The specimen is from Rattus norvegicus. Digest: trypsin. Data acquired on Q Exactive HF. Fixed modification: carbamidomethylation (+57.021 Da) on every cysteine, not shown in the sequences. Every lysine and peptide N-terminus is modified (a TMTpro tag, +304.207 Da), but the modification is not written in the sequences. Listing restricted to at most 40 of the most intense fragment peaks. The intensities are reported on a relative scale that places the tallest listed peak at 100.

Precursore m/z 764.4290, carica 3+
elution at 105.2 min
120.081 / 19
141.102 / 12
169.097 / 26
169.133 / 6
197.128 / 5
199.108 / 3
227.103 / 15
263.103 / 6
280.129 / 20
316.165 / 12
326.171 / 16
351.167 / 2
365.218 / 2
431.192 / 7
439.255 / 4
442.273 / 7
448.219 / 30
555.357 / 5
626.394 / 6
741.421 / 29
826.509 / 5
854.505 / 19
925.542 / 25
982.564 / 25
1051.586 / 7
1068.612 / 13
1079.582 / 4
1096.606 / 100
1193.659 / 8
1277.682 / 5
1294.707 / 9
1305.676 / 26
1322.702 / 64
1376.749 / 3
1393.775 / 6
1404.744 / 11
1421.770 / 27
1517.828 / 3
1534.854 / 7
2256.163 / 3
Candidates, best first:
#1 HIADLAGNPEVILPVPAFN: 99%
PTMs: only the fixed ones; Mass error: +0.2 ppm; Share of listed intensity explained: 97%; Bond coverage: 15 of 18; Measured neutral mass: 2290.265 Da
Matched peaks:
120.081 / 19 (imm F)
141.102 / 12 (internal PA-CO)
169.097 / 26 (internal PA)
169.133 / 6 (internal PV-CO)
197.128 / 5 (internal PV)
199.108 / 3 (internal PE-CO)
227.103 / 15 (internal PE)
263.103 / 6 (y2-NH3)
280.129 / 20 (y2)
316.165 / 12 (internal PAF)
326.171 / 16 (internal PEV)
351.167 / 2 (y3)
365.218 / 2 (internal PVPA)
431.192 / 7 (y4-NH3)
439.255 / 4 (internal PEVI)
442.273 / 7 (b1)
448.219 / 30 (y4)
555.357 / 5 (b2)
626.394 / 6 (b3)
741.421 / 29 (b4)
826.509 / 5 (a5)
854.505 / 19 (b5)
925.542 / 25 (b6)
982.564 / 25 (b7)
1051.586 / 7 (?)
1068.612 / 13 (a8)
1079.582 / 4 (b8-NH3)
1096.606 / 100 (b8)
1193.659 / 8 (b9)
1277.682 / 5 (?)
1294.707 / 9 (a10)
1305.676 / 26 (b10-NH3)
1322.702 / 64 (b10)
1376.749 / 3 (?)
1393.775 / 6 (a11)
1404.744 / 11 (b11-NH3)
1421.770 / 27 (b11)
1517.828 / 3 (b12-NH3)
1534.854 / 7 (b12)
2256.163 / 3 (?)